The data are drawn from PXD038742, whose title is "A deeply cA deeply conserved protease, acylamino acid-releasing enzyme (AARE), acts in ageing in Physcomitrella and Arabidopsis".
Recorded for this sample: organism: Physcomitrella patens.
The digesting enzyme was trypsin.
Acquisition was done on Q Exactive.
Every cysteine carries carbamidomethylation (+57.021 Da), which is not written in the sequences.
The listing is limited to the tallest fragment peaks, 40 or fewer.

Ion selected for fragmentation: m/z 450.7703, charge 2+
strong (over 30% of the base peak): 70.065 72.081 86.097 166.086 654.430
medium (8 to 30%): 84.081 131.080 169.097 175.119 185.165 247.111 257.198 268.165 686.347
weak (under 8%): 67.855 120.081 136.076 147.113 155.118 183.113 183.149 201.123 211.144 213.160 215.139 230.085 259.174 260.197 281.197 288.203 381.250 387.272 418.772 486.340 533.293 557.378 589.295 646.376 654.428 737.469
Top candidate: VM[Oxidation]PAVIVR, probability 0.99
Mods: oxidation on M2
Matched intensity: 44%
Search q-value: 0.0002
Neutral mass: 899.526 Da
Residues the ladder does not order: V1-M2, I6-V7
Peaks accounted for:
ion	m/z
y1 +R	175.119
y3 +IV	387.272
y4 +V	486.340
y5 +A	557.378
y6 +P	654.430
b2 +VM[Oxidation]	247.111
y7-CH4SO	737.469
b2-CH4SO	183.113
parent-CH4SO(2+)	418.772
PAV internal	268.165
PAVI internal	381.250
imm P	70.065
imm V	72.081
imm L/I	86.097